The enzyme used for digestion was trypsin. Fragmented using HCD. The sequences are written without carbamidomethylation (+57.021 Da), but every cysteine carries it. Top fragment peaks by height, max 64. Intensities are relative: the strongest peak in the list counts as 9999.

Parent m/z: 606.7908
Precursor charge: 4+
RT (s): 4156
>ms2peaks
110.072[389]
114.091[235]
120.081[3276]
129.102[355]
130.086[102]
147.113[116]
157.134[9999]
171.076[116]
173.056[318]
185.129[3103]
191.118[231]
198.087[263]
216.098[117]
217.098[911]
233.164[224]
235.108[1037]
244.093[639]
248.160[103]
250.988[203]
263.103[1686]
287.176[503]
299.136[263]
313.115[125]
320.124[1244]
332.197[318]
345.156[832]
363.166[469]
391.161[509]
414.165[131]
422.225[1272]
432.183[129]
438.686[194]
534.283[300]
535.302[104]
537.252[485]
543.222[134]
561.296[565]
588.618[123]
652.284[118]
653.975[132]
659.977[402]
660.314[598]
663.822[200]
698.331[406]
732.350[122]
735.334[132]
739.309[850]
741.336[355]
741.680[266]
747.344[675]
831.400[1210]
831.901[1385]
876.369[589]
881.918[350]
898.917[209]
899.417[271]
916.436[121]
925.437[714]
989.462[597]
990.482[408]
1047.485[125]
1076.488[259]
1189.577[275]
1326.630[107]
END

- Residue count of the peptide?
  23 residues long.

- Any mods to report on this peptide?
  The answer is no.

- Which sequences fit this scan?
  AIFDGASTPTHHLSLHSDDSSTK
Match confidence: 0.99

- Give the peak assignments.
  157.13: a2, 120.08: F immonium, 185.13: b2, 263.10: int. FD, 831.90: y15(2+) 13C, 422.23: y4, 320.12: int. FDG, 831.40: y15(2+), 235.11: int. FD-CO, 739.31: y7, 925.44: y17(2+), 747.34: y21(3+), 244.09: int. DGA, 660.31: y19(3+) 13C, 989.46: y9, 876.37: y8, 391.16: int. FDGA, 537.25: y5, 698.33: y20(3+), 659.98: y19(3+), 110.07: H immonium, 129.10: y1-H2O, 881.92: y16(2+), 173.06: int. DG, 332.20: b3, 1189.58: y11, 198.09: int. GAS-H2O, 1076.49: y10, 663.82: y12(2+), 438.69: y8(2+), 732.35: y13(2+), 916.44: y17-H2O(2+), 652.28: y6, 216.10: int. GAS, 147.11: y1, 1326.63: y12, 248.16: y2, 130.09: y1-NH3

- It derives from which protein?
  Cerebral cavernous malformations 2 protein (CCM2, Q9BSQ5), residues 232 to 254.

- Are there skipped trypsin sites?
  Zero.

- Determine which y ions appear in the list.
  y1, y2, y4, y5, y6, y7, y8, y9, y10, y11, y12, y13, y15, y16, y17, y19, y20 and y21.

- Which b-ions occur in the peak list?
  b2 and b3.